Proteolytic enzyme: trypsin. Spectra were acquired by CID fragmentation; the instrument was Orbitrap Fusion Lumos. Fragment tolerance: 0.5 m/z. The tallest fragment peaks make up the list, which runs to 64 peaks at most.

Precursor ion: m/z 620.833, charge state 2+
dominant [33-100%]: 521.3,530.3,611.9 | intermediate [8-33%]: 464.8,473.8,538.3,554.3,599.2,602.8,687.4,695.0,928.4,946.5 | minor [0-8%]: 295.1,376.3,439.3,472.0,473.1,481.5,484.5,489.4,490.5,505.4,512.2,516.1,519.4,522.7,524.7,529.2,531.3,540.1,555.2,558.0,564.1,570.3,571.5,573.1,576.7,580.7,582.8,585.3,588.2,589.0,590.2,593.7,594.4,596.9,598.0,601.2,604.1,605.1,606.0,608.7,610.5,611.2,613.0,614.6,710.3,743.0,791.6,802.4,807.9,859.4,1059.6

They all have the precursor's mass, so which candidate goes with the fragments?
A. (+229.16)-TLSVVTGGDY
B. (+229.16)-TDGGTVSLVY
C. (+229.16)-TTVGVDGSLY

Option: C; peptide: (+229.16)-TTVGVDGSLY. Count the b and y ions that match: 5 for A, 3 for B and 11 for C.

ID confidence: 99%
Matched peaks: y2 = 295.1, y4 = 439.3, y5 = 554.3, b4-H2O = 570.3, p-H2O++ = 611.9, b5 = 687.4, y7 = 710.3, b6 = 802.4, b7 = 859.4, b8-H2O = 928.4, b8 = 946.5, b9 = 1059.6